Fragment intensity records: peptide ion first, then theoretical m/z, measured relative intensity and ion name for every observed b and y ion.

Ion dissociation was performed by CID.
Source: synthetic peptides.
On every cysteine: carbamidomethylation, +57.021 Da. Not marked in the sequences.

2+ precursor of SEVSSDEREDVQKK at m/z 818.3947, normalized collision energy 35
[275.2078,65] (y2)
[316.1503,41] (b3)
[403.1823,77] (b4)
[403.2664,77] (y3)
[502.3347,448] (y4)
[516.2776,28] (y8^2)
[567.7309,32] (b10^2)
[605.2413,84] (b6)
[617.2651,179] (b11^2)
[617.3071,179] (y10^2)
[617.3617,179] (y5)
[660.8231,120] (y11^2)
[681.2944,63] (b12^2)
[710.3574,639] (y12^2)
[734.2839,46] (b7)
[890.3850,53] (b8)
[902.5054,266] (y7)
[1019.4276,227] (b9)
[1031.5480,530] (y8)
[1134.4546,1000] (b10)
[1146.5750,135] (y9)
[1233.5229,543] (b11)
[1233.6069,543] (y10)
[1320.6390,94] (y11)
[1361.5815,874] (b12)
[1419.7074,11] (y12)
[1489.6765,289] (b13)

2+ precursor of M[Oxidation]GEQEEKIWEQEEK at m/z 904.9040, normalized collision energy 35
[276.1554,50] (y2)
[334.1067,94] (b3)
[405.1980,66] (y3)
[462.1653,46] (b4)
[533.2566,240] (y4)
[545.2824,37] (y8^2)
[574.2581,65] (b9^2)
[591.2079,71] (b5)
[609.8037,34] (y9^2)
[662.2991,316] (y5)
[674.3250,43] (y10^2)
[720.2505,186] (b6)
[767.3300,65] (b12^2)
[802.8755,68] (y12^2)
[831.3863,48] (y13^2)
[848.3455,1000] (b7)
[848.3785,1000] (y6)
[961.4295,764] (b8)
[961.4625,764] (y7)
[1089.5575,448] (y8)
[1147.5088,306] (b9)
[1218.6001,206] (y9)
[1276.5514,200] (b10)
[1347.6427,134] (y10)
[1404.6100,53] (b11)
[1475.7013,100] (y11)
[1533.6526,156] (b12)
[1661.7654,5] (y13)
[1662.6952,63] (b13)

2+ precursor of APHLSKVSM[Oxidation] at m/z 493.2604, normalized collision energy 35
[166.0532,10] (y1)
[169.0972,3] (b2)
[210.1237,1] (b4^2)
[253.0853,10] (y2)
[284.1440,1] (y5^2)
[306.1561,12] (b3)
[317.6872,1] (b6^2)
[352.1537,3] (y3)
[367.2214,1] (b7^2)
[409.2155,1000] (y7^2)
[419.2401,13] (b4)
[457.7419,37] (y8^2)
[480.2487,6] (y4)
[506.2722,2] (b5)
[567.2807,66] (y5)
[634.3671,4] (b6)
[680.3647,47] (y6)
[733.4355,7] (b7)
[817.4236,18] (y7)
[820.4676,10] (b8)
[914.4764,1] (y8)

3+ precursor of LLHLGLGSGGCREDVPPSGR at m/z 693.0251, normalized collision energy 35
[227.1754,18] (b2)
[232.1404,1] (y2)
[239.1628,5] (b4^2)
[257.1426,8] (y5^2)
[267.6736,1] (b5^2)
[319.1725,7] (y3)
[324.2156,8] (b6^2)
[364.1903,247] (y7^2)
[364.2343,247] (b3)
[396.2423,10] (b8^2)
[416.2252,22] (y4)
[453.2638,18] (b10^2)
[477.3184,127] (b4)
[506.7621,6] (y9^2)
[513.2780,115] (y5)
[533.2791,20] (b11^2)
[534.3398,61] (b5)
[611.3297,82] (b12^2)
[612.3464,227] (y6)
[615.2882,34] (y11^2)
[643.7990,90] (y12^2)
[647.4239,141] (b6)
[687.3149,62] (y13^2)
[704.4454,32] (b7)
[715.8257,271] (y14^2)
[727.3734,23] (y7)
[733.3644,122] (b14^2)
[772.3677,103] (y15^2)
[782.8987,120] (b15^2)
[791.4774,39] (b8)
[800.8785,1000] (y16^2)
[831.4250,24] (b16^2)
[848.4988,34] (b9)
[856.4159,24] (y8)
[857.4205,553] (y17^2)
[905.5203,17] (b10)
[923.4674,17] (b18^2)
[925.9500,180] (y18^2)
[951.9781,17] (b19^2)
[982.4919,20] (y19^2)
[1012.5170,3] (y9)
[1065.5510,17] (b11)
[1172.5477,7] (y10)
[1221.6521,3] (b12)
[1286.5906,1] (y12)
[1350.6947,2] (b13)
[1564.7900,3] (b15)

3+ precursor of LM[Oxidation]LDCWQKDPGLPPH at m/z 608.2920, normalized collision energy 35
[175.5948,2] (y3^2)
[232.1368,7] (y4^2)
[253.1295,69] (y2)
[261.1267,234] (b2)
[309.1739,145] (y6^2)
[350.1823,480] (y3)
[366.6874,55] (y7^2)
[374.2108,84] (b3)
[430.7349,50] (y8^2)
[463.2664,64] (y4)
[489.2378,107] (b4)
[520.2878,141] (y5)
[546.2543,68] (b8^2)
[617.3406,553] (y6)
[649.2684,50] (b5)
[652.2941,35] (b10^2)
[667.8192,128] (y11^2)
[680.8049,61] (b11^2)
[725.3326,192] (y12^2)
[732.3675,69] (y7)
[737.3469,254] (b12^2)
[781.8746,1000] (y13^2)
[785.8733,53] (b13^2)
[834.3997,135] (b14^2)
[835.3477,105] (b6)
[855.3923,139] (y14^2)
[860.4625,33] (y8)
[963.4063,71] (b7)
[988.5211,34] (y9)
[1091.5012,8] (b8)
[1206.5282,57] (b9)
[1473.6865,3] (b12)

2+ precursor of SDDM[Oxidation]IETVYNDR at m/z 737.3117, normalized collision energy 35
[290.1459,36] (y2)
[318.0932,30] (b3)
[384.1878,1] (y6^2)
[404.1888,167] (y3)
[465.1286,104] (b4)
[505.2511,25] (y8^2)
[567.2521,1000] (y4)
[578.2126,210] (b5)
[636.2823,100] (y10^2)
[666.3206,226] (y5)
[693.7957,10] (y11^2)
[707.2552,207] (b6)
[767.3682,473] (y6)
[808.3029,80] (b7)
[896.4108,647] (y7)
[907.3713,257] (b8)
[1009.4949,175] (y8)
[1070.4347,74] (b9)
[1156.5303,22] (y9)
[1184.4775,26] (b10)
[1271.5573,8] (y10)
[1299.5045,17] (b11)

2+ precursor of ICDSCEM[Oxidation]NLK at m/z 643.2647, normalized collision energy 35
[260.1969,17] (y2)
[274.1220,226] (b2)
[325.6625,2] (y5^2)
[374.2398,48] (y3)
[389.1489,112] (b3)
[405.6779,1] (y6^2)
[449.1939,7] (y7^2)
[476.1810,43] (b4)
[506.7073,7] (y8^2)
[521.2752,85] (y4)
[586.7227,665] (y9^2)
[636.2116,22] (b5)
[650.3178,60] (y5)
[765.2542,31] (b6)
[810.3484,123] (y6)
[897.3805,288] (y7)
[912.2896,39] (b7)
[1012.4074,1000] (y8)
[1026.3325,27] (b8)
[1139.4166,81] (b9)
[1172.4381,56] (y9)

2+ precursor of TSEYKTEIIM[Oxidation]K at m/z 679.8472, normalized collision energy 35
[294.1482,332] (y2)
[305.1476,3] (b5^2)
[318.1296,155] (b3)
[325.1831,14] (y5^2)
[407.2323,230] (y3)
[420.1927,8] (b7^2)
[439.7544,44] (y7^2)
[476.7347,21] (b8^2)
[481.1929,222] (b4)
[520.3163,344] (y4)
[521.2861,469] (y8^2)
[533.2768,30] (b9^2)
[585.8074,363] (y9^2)
[606.7945,41] (b10^2)
[609.2878,135] (b5)
[629.3234,385] (y10^2)
[649.3589,502] (y5)
[710.3356,168] (b6)
[750.4066,1000] (y6)
[839.3781,305] (b7)
[878.5016,663] (y7)
[952.4622,463] (b8)
[1041.5649,655] (y8)
[1065.5463,595] (b9)
[1170.6075,166] (y9)
[1212.5817,242] (b10)
[1257.6395,7] (y10)

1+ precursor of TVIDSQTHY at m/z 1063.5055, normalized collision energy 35
[314.2074,4] (b3)
[319.1401,120] (y2)
[420.1878,215] (y3)
[429.2344,32] (b4)
[516.2664,42] (b5)
[548.2463,30] (y4)
[635.2784,765] (y5)
[644.3250,62] (b6)
[745.3727,236] (b7)
[750.3053,289] (y6)
[863.3893,408] (y7)
[882.4316,1000] (b8)
[962.4578,13] (y8)

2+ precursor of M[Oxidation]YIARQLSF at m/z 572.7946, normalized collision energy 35
[166.0863,50] (y1)
[253.1183,359] (y2)
[311.1060,232] (b2)
[326.1678,3] (b5^2)
[361.2032,2] (y6^2)
[366.2024,29] (y3)
[390.1971,57] (b6^2)
[417.7452,10] (y7^2)
[424.1901,370] (b3)
[446.7391,206] (b7^2)
[490.2551,1000] (b8^2)
[494.2609,44] (y4)
[495.2272,82] (b4)
[499.2769,19] (y8^2)
[650.3621,155] (y5)
[651.3283,89] (b5)
[721.3992,471] (y6)
[779.3868,115] (b6)
[834.4832,248] (y7)
[892.4709,651] (b7)
[979.5030,125] (b8)
[997.5466,12] (y8)

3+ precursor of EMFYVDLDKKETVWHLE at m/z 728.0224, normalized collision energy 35
[261.0904,88] (b2)
[261.1445,88] (y2)
[342.1792,19] (y5^2)
[398.2034,75] (y3)
[408.1588,32] (b3)
[457.2243,10] (y7^2)
[521.2719,85] (y8^2)
[571.2221,47] (b4)
[571.2653,47] (b9^2)
[584.2827,172] (y4)
[585.3193,541] (y9^2)
[635.3128,387] (b10^2)
[642.8328,165] (y10^2)
[670.2905,157] (b5)
[683.3511,221] (y5)
[699.3748,406] (y11^2)
[699.8341,406] (b11^2)
[750.3580,33] (b12^2)
[756.8883,591] (y12^2)
[784.3988,158] (y6)
[785.3174,100] (b6)
[799.8922,55] (b13^2)
[806.4225,653] (y13^2)
[887.9542,630] (y14^2)
[892.9318,49] (b14^2)
[898.4015,89] (b7)
[913.4414,128] (y7)
[961.4613,1000] (b15^2)
[961.4883,1000] (y15^2)
[1013.4285,58] (b8)
[1027.0085,40] (y16^2)
[1041.5364,51] (y8)
[1141.5234,16] (b9)
[1169.6313,11] (y9)
[1269.6184,10] (b10)
[1284.6583,6] (y10)